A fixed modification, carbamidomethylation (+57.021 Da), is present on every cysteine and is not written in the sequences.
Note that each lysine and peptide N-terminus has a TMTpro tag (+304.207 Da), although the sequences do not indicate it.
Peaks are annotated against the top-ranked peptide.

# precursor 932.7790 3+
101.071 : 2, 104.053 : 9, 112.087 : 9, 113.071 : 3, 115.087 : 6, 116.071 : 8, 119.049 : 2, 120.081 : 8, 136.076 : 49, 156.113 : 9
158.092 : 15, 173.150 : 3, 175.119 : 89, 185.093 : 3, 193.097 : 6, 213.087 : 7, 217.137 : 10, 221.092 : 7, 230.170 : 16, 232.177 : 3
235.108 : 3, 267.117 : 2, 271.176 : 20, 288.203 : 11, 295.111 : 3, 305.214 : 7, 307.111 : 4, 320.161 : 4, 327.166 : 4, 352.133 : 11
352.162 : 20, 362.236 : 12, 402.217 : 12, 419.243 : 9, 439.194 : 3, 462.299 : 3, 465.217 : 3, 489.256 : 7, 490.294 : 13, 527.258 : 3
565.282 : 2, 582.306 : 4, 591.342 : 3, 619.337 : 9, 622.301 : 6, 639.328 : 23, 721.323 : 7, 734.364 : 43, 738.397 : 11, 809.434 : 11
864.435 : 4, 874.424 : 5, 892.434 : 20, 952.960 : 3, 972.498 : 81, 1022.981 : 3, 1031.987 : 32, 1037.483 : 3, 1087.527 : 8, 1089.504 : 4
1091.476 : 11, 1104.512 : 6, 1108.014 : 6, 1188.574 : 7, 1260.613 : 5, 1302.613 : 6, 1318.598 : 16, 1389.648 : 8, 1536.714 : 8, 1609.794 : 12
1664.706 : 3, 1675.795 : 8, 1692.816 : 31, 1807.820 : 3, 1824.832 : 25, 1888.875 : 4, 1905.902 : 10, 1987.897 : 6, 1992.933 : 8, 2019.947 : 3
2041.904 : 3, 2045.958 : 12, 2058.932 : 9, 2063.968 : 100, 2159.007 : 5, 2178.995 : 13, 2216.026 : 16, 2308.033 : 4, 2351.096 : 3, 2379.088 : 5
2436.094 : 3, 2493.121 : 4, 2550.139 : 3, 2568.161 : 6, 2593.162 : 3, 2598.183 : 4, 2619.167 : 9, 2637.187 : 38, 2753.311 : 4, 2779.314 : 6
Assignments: 101.071 = imm(Q), 104.053 = imm(M), 112.087 = imm(R-NH3), 120.081 = imm(F), 136.076 = imm(Y), 158.092 = y(1)-NH3+, 175.119 = y(1)+, 185.093 = int. SP, 193.097 = int. GY-CO, 213.087 = int. PD, 221.092 = int. GY, 235.108 = int. FS, 267.117 = int. YM-CO, 271.176 = y(2)-NH3+, 288.203 = y(2)+, 295.111 = int. YM, 305.214 = intact tag, 320.161 = int. VGY, 352.133 = int. GYM, 362.236 = b(1)+, 402.217 = y(3)-NH3+, 419.243 = y(3)+, 462.299 = a(2)+, 465.217 = int. GYML, 490.294 = b(2)+, 565.282 = y(4)-NH3+, 582.306 = y(4)+, 591.342 = a(3)+, 619.337 = b(3)+, 622.301 = y(5)-NH3+, 639.328 = y(5)+, 734.364 = b(4)+, 738.397 = y(6)+, 809.434 = y(7)+, 864.435 = a(6)+, 874.424 = b(6)-H2O+, 892.434 = b(6)+, 952.960 = y(16)++, 972.498 = y(8)+, 1022.981 = y(18)-H2O++, 1031.987 = y(18)++, 1087.527 = y(9)+, 1089.504 = y(19)++, 1104.512 = b(8)+, 1108.014 = b(18)++, 1188.574 = y(10)+, 1260.613 = b(9)+, 1302.613 = y(11)+, 1389.648 = y(12)+, 1536.714 = y(13)+, 1675.795 = y(14)-NH3+, 1692.816 = y(14)+, 1824.832 = b(14)+, 1987.897 = b(15)+, 2041.904 = b(16)-NH3+, 2058.932 = b(16)+
Top hit: GQEDASPDRFSNTDYAVGYMLR (0.99)
Elemental formula: C114[13C]7H183N31[15N]2O41S
Calculated monoisotopic mass: 2795.3145 Da
Precursor mass error: +0.2 ppm
Bonds covered: 19 of 21
From protein: Chitinase-3-like protein 1 (CHI3L1, P36222)
Protein's organism: Homo sapiens
Observed mass: 2795.315 Da

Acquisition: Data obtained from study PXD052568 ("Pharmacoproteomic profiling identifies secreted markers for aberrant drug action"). Species sampled: Homo sapiens. The study profiled the effects of 46 drugs and 8 tool compounds with different levels of liver-injury concern on the secretome of HepaRG hepatocyte-like cells, using TMT-based proteomics. Intracellular thermal proteome profiling was used to link dysregulated mechanisms to extracellular markers. Sample details: strain: HepaRG. Cleaved with trypsin.